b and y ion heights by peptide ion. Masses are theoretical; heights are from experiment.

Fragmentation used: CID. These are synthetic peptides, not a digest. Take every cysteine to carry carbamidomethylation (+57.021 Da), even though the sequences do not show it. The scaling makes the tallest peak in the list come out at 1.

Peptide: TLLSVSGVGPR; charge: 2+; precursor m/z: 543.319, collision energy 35
- 175.119 | 0.020 = y1
- 215.139 | 0.210 = b2
- 272.172 | 0.110 = y2
- 286.661 | 0.060 = y6^2+
- 328.223 | 0.070 = b3
- 329.193 | 0.500 = y3
- 415.255 | 0.100 = b4
- 428.262 | 0.090 = y4
- 436.253 | 0.530 = y9^2+
- 485.283 | 0.420 = y5
- 514.324 | 0.160 = b5
- 572.315 | 1.000 = y6
- 601.356 | 0.080 = b6
- 658.377 | 0.030 = b7
- 671.383 | 0.330 = y7
- 757.445 | 0.100 = b8
- 758.416 | 0.710 = y8
- 814.467 | 0.060 = b9
- 871.500 | 0.670 = y9

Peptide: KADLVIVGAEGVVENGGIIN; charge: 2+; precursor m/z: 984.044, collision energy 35
- 315.166 | 0.030 = b3
- 428.250 | 0.050 = b4
- 473.272 | 0.030 = y5
- 498.790 | 0.050 = b10^2+
- 527.319 | 0.360 = b5
- 587.315 | 0.060 = y6
- 626.369 | 0.090 = b13^2+
- 640.403 | 0.560 = b6
- 690.890 | 0.020 = b14^2+
- 716.357 | 0.170 = y7
- 739.471 | 1.000 = b7
- 747.912 | 0.050 = b15^2+
- 776.422 | 0.040 = b16^2+
- 796.493 | 0.190 = b8
- 804.933 | 0.170 = b17^2+
- 815.426 | 0.310 = y8
- 861.475 | 0.580 = b18^2+
- 867.530 | 0.410 = b9
- 914.494 | 0.050 = y9
- 918.017 | 0.260 = b19^2+
- 971.516 | 0.140 = y10
- 996.572 | 0.240 = b10
- 1053.594 | 0.080 = b11
- 1100.558 | 0.170 = y11
- 1152.662 | 0.780 = b12
- 1171.595 | 0.060 = y12
- 1228.617 | 0.620 = y13
- 1251.731 | 0.540 = b13
- 1327.685 | 0.370 = y14
- 1380.773 | 0.310 = b14
- 1440.769 | 0.210 = y15
- 1494.816 | 0.100 = b15
- 1539.838 | 0.020 = y16
- 1551.838 | 0.040 = b16
- 1608.859 | 0.050 = b17
- 1721.943 | 0.130 = b18

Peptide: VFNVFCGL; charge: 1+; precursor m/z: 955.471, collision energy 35
- 349.154 | 0.120 = y3
- 361.187 | 0.280 = b3
- 460.255 | 0.400 = b4
- 496.222 | 0.500 = y4
- 595.291 | 0.220 = y5
- 607.324 | 0.670 = b5
- 709.334 | 0.280 = y6
- 767.354 | 1.000 = b6
- 824.376 | 0.660 = b7
- 856.402 | 0.020 = y7

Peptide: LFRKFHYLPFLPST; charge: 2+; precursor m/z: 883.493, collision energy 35
- 304.150 | 0.110 = y3
- 417.261 | 0.050 = b3
- 545.356 | 0.030 = b4
- 553.319 | 0.020 = b8^2+
- 601.845 | 0.030 = b9^2+
- 661.356 | 0.220 = y6
- 675.366 | 0.190 = y11^2+
- 692.424 | 0.030 = b5
- 731.922 | 1.000 = b11^2+
- 753.417 | 0.010 = y12^2+
- 774.440 | 0.080 = y7
- 780.448 | 0.080 = b12^2+
- 823.964 | 0.110 = b13^2+
- 829.483 | 0.080 = b6
- 937.503 | 0.010 = y8
- 992.547 | 0.130 = b7
- 1074.562 | 0.040 = y9
- 1105.630 | 0.630 = b8
- 1202.683 | 0.030 = b9
- 1221.630 | 0.010 = y10
- 1349.752 | 0.070 = b10
- 1462.836 | 0.310 = b11

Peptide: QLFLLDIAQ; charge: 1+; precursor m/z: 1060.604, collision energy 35
- 389.218 | 0.030 = b3
- 446.225 | 0.010 = y4
- 502.302 | 0.050 = b4
- 559.309 | 0.050 = y5
- 615.386 | 0.130 = b5
- 672.393 | 0.070 = y6
- 730.413 | 0.530 = b6
- 819.461 | 0.100 = y7
- 843.497 | 1.000 = b7
- 914.535 | 0.930 = b8
- 932.545 | 0.010 = y8

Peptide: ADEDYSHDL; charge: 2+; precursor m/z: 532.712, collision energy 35
- 187.071 | 0.320 = b2
- 247.129 | 0.110 = y2
- 316.114 | 0.210 = b3
- 317.645 | 0.060 = y5^2+
- 375.159 | 0.080 = y6^2+
- 384.188 | 0.210 = y3
- 409.651 | 0.080 = b7^2+
- 431.141 | 0.420 = b4
- 439.680 | 0.300 = y7^2+
- 467.165 | 1.000 = b8^2+
- 471.220 | 0.770 = y4
- 497.193 | 0.340 = y8^2+
- 594.204 | 0.400 = b5
- 634.283 | 0.710 = y5
- 681.236 | 0.100 = b6
- 749.310 | 0.870 = y6
- 818.295 | 0.290 = b7
- 878.353 | 0.730 = y7
- 933.322 | 0.110 = b8
- 993.380 | 0.050 = y8